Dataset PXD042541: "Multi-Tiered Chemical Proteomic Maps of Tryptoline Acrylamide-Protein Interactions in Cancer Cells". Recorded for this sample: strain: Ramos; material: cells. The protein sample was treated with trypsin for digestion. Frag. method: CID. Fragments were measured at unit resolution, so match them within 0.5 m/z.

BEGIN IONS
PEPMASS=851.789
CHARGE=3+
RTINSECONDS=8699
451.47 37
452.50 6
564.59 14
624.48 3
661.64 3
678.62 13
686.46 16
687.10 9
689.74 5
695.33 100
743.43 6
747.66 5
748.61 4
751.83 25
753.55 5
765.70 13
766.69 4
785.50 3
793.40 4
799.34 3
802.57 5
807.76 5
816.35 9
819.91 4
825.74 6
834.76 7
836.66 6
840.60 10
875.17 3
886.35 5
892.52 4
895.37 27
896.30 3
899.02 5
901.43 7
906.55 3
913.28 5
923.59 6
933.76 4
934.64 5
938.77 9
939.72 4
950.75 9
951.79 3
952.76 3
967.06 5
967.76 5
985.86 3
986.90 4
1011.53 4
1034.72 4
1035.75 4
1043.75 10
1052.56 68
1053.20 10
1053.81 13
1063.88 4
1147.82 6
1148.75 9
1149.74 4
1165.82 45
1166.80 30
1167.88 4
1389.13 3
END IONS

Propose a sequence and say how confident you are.
QQFEGYGLEIPDILNASNLK[+304.2071] (almost certain, 99%)

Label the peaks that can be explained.
m/z 451.47: y1+
m/z 452.50: y1+ 13C
m/z 564.59: y2+
m/z 678.62: y3+
m/z 695.33: y10++
m/z 747.66: y4-H2O+
m/z 751.83: y11++
m/z 753.55: b6+
m/z 765.70: y4+
m/z 766.69: y4+ 13C
m/z 802.57: b14++
m/z 816.35: y12++
m/z 836.66: y5+
m/z 895.37: b16++
m/z 901.43: y14++
m/z 906.55: b8-NH3+
m/z 923.59: b8+
m/z 938.77: b17++
m/z 950.75: y6+
m/z 951.79: y6+ 13C
m/z 1063.88: y7+
m/z 1165.82: b10+
m/z 1166.80: b10+ 13C

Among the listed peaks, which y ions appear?
y1, y2, y3, y4, y5, y6, y7, y10, y11, y12 and y14.

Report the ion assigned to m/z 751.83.
Ion: y11++. m/z: 751.83. Corresponds to the last 11 residues (IPDILNASNLK), charge 2+.

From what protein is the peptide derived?
Translation machinery-associated protein 16 (TMA16, Q96EY4), residues 122 to 141.